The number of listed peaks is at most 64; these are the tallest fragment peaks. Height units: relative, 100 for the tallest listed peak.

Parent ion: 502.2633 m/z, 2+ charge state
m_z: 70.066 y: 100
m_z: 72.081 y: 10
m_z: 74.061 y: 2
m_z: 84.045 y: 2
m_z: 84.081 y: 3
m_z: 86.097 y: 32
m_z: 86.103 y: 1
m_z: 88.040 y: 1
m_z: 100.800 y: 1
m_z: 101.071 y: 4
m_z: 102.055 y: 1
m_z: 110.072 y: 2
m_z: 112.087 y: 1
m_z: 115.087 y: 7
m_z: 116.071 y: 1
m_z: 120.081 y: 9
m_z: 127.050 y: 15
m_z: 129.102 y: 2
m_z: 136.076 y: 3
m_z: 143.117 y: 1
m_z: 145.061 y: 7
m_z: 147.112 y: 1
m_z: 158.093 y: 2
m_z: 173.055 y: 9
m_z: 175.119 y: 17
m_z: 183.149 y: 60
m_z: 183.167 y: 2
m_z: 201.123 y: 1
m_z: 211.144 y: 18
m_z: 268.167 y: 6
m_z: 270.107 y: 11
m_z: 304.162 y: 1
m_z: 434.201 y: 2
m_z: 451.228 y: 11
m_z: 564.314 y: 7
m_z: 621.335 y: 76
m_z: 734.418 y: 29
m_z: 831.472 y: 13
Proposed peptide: GDPLGLFER [almost certain]
PTMs: none; Molecular formula: C45H70N12O14; Precursor error: -1.4 ppm; Matched intensity: 88%; Measured neutral mass: 1002.512 Da; Residues the ladder does not order: G1-D2
Annotated peaks: imm. P = 70.066; imm. E-H2O = 84.045; imm. L/I = 86.097; imm. D = 88.040; imm. E = 102.055; imm. R-NH3 = 112.087; imm. F = 120.081; a2 = 145.061; y1-NH3 = 158.093; b2 = 173.055; y1 = 175.119; internal PL-CO = 183.149; internal PL = 211.144; internal PLG = 268.167; b3 = 270.107; y2 = 304.162; y3-NH3 = 434.201; y3 = 451.228; y4 = 564.314; y5 = 621.335; y6 = 734.418; y7 = 831.472

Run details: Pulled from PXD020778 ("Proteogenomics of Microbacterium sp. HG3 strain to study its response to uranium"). organism=Microbacterium sp. Conditions of this sample: strain: HG3. Proteins were cut into peptides with trypsin. These spectra were measured on Q Exactive HF.